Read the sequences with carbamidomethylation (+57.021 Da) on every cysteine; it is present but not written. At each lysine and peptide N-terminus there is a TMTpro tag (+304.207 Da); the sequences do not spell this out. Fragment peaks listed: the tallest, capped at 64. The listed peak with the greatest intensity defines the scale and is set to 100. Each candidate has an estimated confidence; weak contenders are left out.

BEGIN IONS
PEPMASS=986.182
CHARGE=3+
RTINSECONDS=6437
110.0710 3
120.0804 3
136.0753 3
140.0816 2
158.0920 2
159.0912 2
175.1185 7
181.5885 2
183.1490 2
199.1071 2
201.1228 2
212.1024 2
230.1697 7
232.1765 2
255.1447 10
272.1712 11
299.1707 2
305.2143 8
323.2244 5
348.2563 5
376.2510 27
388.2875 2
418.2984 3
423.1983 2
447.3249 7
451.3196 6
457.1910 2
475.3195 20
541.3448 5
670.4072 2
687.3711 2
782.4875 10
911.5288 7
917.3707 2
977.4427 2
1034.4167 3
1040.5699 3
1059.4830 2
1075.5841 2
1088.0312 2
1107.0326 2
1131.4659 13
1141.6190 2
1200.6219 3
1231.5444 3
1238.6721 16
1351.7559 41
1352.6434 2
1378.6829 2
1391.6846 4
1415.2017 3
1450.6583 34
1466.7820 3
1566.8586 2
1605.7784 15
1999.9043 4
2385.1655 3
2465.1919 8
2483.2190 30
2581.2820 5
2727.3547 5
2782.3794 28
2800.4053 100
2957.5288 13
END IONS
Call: AVPPNNSNAAEVDLPTEELQGLVPR with a sodium ion in place of a proton (+21.982 Da); the site is not settled
Est. probability: 90%
Organism: Mus musculus | Observed mass: 2955.524 Da
Assigned peaks: 158.0920 y1-NH3+ | 175.1185 y1+ | 199.1071 internal PT | 212.1024 internal PN | 255.1447 y2-NH3+ | 272.1712 y2+ | 299.1707 internal LQG | 305.2143 cleaved tag | 348.2563 a1+ | 376.2510 b1+ | 423.1983 internal PPNN | 447.3249 a2+ | 457.1910 internal PTEE | 475.3195 b2+ | 541.3448 y5+ | 782.4875 y7+ | 911.5288 y8+ | 1040.5699 y9+ | 1141.6190 y10+ | 1238.6721 y11+ | 1351.7559 y12+ | 1391.6846 b11+ | 1466.7820 y13+ | 1605.7784 b13+ | 2385.1655 y22+ | 2465.1919 y23-NH3+ | 2581.2820 y24+

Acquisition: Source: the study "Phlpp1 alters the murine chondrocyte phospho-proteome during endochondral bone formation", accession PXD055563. Species: Mus musculus. The sample: material: chondrocytes; extract: total protein (unenriched); fraction: 07. The protease used was trypsin. MS used: Orbitrap Fusion Lumos.